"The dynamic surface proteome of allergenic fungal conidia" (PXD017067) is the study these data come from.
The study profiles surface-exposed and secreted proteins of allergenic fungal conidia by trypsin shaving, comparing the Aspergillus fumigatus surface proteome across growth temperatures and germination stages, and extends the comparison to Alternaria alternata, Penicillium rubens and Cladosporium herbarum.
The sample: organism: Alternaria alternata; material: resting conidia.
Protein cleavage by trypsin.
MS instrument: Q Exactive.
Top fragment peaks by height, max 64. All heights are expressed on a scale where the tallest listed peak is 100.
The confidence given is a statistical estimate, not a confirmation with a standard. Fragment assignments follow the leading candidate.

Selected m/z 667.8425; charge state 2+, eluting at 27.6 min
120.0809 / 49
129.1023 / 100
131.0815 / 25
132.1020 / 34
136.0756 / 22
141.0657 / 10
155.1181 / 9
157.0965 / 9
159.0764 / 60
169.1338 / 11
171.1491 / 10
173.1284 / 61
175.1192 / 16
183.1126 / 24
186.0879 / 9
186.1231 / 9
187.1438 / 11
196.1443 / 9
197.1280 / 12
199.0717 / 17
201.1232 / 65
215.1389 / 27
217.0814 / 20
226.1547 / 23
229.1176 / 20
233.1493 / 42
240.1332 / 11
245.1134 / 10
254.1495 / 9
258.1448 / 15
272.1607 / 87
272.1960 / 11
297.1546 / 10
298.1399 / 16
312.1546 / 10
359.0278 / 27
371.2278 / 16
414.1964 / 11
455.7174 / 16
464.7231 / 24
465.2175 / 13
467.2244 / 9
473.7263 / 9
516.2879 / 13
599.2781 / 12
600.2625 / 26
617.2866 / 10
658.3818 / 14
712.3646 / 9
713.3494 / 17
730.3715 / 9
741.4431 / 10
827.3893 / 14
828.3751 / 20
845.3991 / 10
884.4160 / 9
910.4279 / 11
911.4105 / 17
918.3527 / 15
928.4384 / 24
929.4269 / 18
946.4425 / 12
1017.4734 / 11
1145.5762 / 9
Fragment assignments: 132.1020 is y1, 186.0879 is b2, 215.1389 is y2-H2O, 233.1493 is y2, 240.1332 is int(TVG-H2O), 258.1448 is int(TVG), 272.1607 is y3-H2O, 297.1546 is b3-NH3, 371.2278 is y4-H2O, 414.1964 is b8-H2O^2+, 464.7231 is b9-H2O^2+, 465.2175 is b9-NH3^2+, 473.7263 is b9^2+, 599.2781 is b6-H2O, 600.2625 is b6-NH3, 617.2866 is b6, 712.3646 is b7-H2O, 713.3494 is b7-NH3, 730.3715 is b7, 827.3893 is b8-H2O, 828.3751 is b8-NH3, 845.3991 is b8, 928.4384 is b9-H2O, 929.4269 is b9-NH3, 946.4425 is b9
Top hit: QGKSTDLDTVGTL
Est. probability: 0.99
Modifications: none
Share of listed intensity explained: 38%
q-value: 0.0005
Peptide ends: one end was not made by the enzyme